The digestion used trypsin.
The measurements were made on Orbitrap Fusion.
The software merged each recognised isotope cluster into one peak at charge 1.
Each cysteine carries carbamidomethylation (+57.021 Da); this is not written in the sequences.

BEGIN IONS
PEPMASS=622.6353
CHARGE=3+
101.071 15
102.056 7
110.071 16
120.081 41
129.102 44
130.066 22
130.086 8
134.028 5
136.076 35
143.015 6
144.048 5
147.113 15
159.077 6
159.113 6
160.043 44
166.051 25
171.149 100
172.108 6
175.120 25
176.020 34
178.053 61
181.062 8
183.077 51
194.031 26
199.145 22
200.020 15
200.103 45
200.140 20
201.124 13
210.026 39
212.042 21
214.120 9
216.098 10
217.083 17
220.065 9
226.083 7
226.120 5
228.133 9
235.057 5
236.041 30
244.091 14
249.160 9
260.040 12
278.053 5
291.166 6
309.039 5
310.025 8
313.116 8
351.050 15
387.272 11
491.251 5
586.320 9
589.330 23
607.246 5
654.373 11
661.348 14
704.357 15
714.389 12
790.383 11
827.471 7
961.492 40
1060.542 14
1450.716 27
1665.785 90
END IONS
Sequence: AQSEFDQVKEDSDVLR
Match confidence: very strong
Alternative assignments: none found
Mods: none
Elemental formula: C78H124N22O31
Monoisotopic mass: 1864.8803 Da
Precursor mass error: +2.0 ppm
Intensity explained: 25%
Bond coverage: 8 of 15
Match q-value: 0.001
Observed mass: 1864.884 Da
Order not shown by the fragments: A1-Q2, F5-V8, K9-E10, S12-D13, V14-L15
Assigned peaks: 101.071: imm Q, 102.056: imm E, 120.081: imm F, 172.108: a2, 175.120: y1, 183.077: b2-17, 200.103: b2, 387.272: y3, 589.330: y5, 704.357: y6, 790.383: y13^2, 961.492: y8, 1450.716: y12